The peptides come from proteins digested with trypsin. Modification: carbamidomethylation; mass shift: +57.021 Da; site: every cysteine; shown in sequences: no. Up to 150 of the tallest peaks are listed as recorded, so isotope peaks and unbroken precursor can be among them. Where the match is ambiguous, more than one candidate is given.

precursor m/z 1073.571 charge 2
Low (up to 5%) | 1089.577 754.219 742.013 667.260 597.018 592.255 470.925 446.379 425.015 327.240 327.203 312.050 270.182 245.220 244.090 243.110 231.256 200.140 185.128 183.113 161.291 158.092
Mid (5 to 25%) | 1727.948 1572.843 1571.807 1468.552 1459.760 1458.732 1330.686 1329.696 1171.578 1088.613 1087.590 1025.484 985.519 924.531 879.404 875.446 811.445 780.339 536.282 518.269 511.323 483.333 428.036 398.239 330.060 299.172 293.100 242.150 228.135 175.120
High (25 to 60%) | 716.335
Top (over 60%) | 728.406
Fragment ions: 175.120: y1, 518.269: y4, 728.406: y6, 875.446: y7, 185.128: b2, 242.150: b3, 511.323: b6, 158.092: y1-NH3, 811.445: y7-CH4SO, 924.531: y8-CH4SO, 1087.590: y9-CH4SO, 1329.696: y11-CH4SO, 1458.732: y12-CH4SO, 483.333: a6, 228.135: int. GIG, 270.182: int. IGV, 299.172: int. AGIG, 327.203: int. GIGV
Possible peptides:
#1 LAGIGVIENQYLM[Oxidation]PLNQTR (0.90)
Intensity explained: 51%
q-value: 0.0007
Neutral mass: 2145.127 Da